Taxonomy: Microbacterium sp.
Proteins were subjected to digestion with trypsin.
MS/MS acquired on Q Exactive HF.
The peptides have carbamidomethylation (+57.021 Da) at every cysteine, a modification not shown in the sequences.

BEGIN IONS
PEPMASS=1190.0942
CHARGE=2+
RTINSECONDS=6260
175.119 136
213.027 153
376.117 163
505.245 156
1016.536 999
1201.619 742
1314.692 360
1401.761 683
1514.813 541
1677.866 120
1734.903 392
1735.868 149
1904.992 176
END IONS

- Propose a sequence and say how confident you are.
  MEDVGLGYLSLGQPLSTLSGGER [99%]

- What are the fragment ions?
  y1+ at 175.119, y10+ at 1016.536, y12+ at 1201.619, y13+ at 1314.692, y15+ at 1514.813, y16+ at 1677.866, y17+ at 1734.903, y19+ at 1904.992, b3+ at 376.117

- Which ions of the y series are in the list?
  y1, y10, y12, y13, y15, y16, y17 and y19.